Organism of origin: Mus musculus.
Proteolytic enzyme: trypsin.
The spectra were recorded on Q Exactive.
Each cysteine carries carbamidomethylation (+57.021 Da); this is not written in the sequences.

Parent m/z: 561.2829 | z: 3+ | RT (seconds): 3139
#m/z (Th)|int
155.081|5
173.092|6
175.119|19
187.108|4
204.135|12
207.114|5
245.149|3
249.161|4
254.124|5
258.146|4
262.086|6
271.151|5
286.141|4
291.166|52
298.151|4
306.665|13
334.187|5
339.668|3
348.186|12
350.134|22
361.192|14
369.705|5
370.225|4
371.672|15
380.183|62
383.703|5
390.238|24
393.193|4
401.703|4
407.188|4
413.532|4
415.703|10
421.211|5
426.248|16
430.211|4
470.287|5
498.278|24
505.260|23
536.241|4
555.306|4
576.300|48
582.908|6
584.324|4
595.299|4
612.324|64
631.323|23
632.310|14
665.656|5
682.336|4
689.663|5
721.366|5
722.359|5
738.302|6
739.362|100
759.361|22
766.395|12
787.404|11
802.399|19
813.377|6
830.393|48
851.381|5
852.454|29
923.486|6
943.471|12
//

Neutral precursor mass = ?
Evaluating 3 × (m/z − 1.00728) gives 1680.827 Da.

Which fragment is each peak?
204.14: y2+ +GK, 291.17: y3+ +S, 390.24: y4+ +V, 505.26: y5+ +D, 576.30: y6+ +A, 739.36: y7+ +Y, 852.45: y8+ +L, 923.49: y9+ +A, 271.15: b2+ +NR, 370.23: b3+ +V, 498.28: b4+ +Q, 612.32: b5+ +N, 306.67: b5++, 759.36: b6+ +M[+15.9949], 380.18: b6++, 830.39: b7+ +A, 415.70: b7++, 943.47: b8+ +L, 187.11: y2-NH3+, 721.37: y7-H2O+, 254.12: b2-NH3+, 595.30: b5-NH3+, 298.15: b5-NH3++, 371.67: b6-NH3++, 766.40: b7-CH4SO+, 813.38: b7-NH3+, 407.19: b7-NH3++, 470.29: a4+, 802.40: a7+, 262.09: int(NM[+15.9949]), 286.14: int(ADV), 350.13: int(YAD)

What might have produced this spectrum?
NRVQNM[+15.9949]ALYADVSGK, probability 99%

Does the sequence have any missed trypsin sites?
It contains 1, located after R2.

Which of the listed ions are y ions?
y2, y3, y4, y5, y6, y7, y8 and y9.

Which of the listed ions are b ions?
b2, b3, b4, b5, b6, b7 and b8.

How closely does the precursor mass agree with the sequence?
The error is +0.9 ppm relative to the theoretical m/z of 561.2824.